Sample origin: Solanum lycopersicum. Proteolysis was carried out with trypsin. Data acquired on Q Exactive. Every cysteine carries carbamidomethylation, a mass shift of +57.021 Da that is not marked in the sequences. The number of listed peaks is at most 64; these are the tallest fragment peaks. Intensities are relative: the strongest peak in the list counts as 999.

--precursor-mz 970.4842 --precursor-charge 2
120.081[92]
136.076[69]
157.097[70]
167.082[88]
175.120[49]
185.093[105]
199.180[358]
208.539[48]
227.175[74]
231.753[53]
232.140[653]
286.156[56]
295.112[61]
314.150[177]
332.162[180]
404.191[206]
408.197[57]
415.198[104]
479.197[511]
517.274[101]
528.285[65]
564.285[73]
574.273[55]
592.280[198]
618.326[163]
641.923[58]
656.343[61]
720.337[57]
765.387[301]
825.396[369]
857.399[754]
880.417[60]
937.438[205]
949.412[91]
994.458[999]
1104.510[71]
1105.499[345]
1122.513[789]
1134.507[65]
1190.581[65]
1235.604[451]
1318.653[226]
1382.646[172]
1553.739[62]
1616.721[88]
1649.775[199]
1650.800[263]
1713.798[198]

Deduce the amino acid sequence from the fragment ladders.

Taking the precursor at m/z 970.4842 with its charge of 2+, we get a neutral mass of 1938.954 Da.

The y ions, taken from the C-terminus, build up from water plus a proton (19.018):
y1 175.120: +156.102 = R
y2 232.140: +57.020 = G
y4 404.191: +172.051 = a gap, perhaps D + G
y5 517.274: +113.083 = L/I
y6 618.326: +101.052 = T
y7 765.387: +147.061 = F
y8 880.417: +115.030 = D
y9 937.438: +57.021 = G
y10 994.458: +57.020 = G
y11 1122.513: +128.055 = Q
y12 1235.604: +113.091 = L/I
y13 1382.646: +147.042 = M(+15.99)
y(n) 1713.798: +331.152 = an unassigned stretch
What is left from the last y ion to MH+: 226.16 = perhaps L/I + L/I

These singly charged ions give only part of the sequence: (226.16 Da)(331.152 Da)M(+15.99)LQGGDFTL(172.051 Da)GR. L = Leu or Ile.

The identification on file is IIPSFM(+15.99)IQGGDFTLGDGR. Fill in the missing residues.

II accounts for the 226.16 gap (calc. 226.168).
PSF accounts for the 331.152 gap (calc. 331.153).
GD accounts for the 172.051 gap (calc. 172.048).
Peptide mass: 1938.951 Da (calculated).

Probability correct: 0.99
Marked peaks: 120.081 = imm F | 157.097 = int(PS-CO) | 167.082 = int(PS-H2O) | 175.120 = y1 | 185.093 = int(PS) | 199.180 = a2 | 227.175 = b2 | 232.140 = y2 | 295.112 = int(FM(+15.99)) | 314.150 = int(PSF-H2O) | 332.162 = int(PSF) | 404.191 = y4 | 408.197 = int(FM(+15.99)I) | 479.197 = int(PSFM(+15.99)) | 517.274 = y5 | 592.280 = int(PSFM(+15.99)I) | 618.326 = y6 | 720.337 = int(PSFM(+15.99)IQ) | 765.387 = y7 | 825.396 = y16-CH4SO++ | 857.399 = y16++ | 880.417 = y8 | 937.438 = y9 | 994.458 = y10 | 1104.510 = y11-H2O | 1105.499 = y11-NH3 | 1122.513 = y11 | 1235.604 = y12 | 1382.646 = y13 | 1616.721 = y15 | 1713.798 = y16